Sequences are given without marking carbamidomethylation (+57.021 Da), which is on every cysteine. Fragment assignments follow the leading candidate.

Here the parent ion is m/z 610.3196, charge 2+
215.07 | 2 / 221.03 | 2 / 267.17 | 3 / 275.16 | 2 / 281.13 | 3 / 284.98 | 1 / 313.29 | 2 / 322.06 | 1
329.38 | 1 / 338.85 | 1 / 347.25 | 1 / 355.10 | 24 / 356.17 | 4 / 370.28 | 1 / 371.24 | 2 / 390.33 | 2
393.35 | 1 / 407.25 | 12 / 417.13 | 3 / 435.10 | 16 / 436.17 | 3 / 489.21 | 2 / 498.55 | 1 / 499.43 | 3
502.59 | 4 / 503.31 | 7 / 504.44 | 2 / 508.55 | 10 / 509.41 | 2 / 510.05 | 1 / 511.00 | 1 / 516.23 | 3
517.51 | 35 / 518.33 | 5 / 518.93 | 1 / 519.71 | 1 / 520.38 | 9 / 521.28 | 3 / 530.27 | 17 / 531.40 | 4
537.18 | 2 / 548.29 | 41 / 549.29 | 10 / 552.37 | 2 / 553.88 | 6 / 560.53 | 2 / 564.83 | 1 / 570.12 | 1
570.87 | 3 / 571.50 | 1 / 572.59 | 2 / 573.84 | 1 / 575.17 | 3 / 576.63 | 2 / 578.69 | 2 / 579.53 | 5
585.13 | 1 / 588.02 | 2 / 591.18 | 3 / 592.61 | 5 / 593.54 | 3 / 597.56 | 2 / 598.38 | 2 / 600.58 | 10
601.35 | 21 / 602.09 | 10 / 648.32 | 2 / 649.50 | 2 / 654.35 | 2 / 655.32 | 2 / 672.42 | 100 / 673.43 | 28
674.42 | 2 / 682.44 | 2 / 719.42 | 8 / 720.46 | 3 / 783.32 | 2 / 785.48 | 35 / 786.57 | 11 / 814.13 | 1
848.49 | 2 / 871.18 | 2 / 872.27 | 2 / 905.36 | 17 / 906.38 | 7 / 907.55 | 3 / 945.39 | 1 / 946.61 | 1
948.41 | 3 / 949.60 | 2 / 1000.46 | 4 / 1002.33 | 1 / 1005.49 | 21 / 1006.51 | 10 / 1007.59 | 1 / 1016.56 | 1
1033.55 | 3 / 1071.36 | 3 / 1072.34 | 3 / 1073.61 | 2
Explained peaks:
- 575.17: y6
- 672.42: y7 +P
- 785.48: y8 +L
- 948.41: y9 +Y
- 1005.49: y10 +G
- 503.31: y10^2+
- 553.88: y11^2+ +T
- 215.07: b2 +LT
- 435.10: b4 +GY
- 548.29: b5 +L
- 417.13: b4-H2O
- 530.27: b5-H2O
- 407.25: a4
- 520.38: a5
- 601.35: precursor-H2O^2+
- 436.17: b4 isotope
- 531.40: b5-H2O isotope
- 549.29: b5 isotope
- 673.43: y7 isotope
- 786.57: y8 isotope
- 949.60: y9 isotope
- 1006.51: y10 isotope
Possible peptides: {"LTGYLPANDGAK": "99%"}
PTMs: none; Formula: C54H86N14O18; Calculated monoisotopic mass: 1218.6245 Da; Error: +0.2 ppm; Matched intensity: 58%; Protein match: Malate dehydrogenase (LEL_09124, A0A162MWY1); Protein positions: 54-65

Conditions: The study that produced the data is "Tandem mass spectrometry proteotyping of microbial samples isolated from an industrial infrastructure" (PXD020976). Cleavage enzyme: trypsin. Acquisition was done on LTQ Orbitrap. The fragment scans are low resolution (about ±0.5 m/z).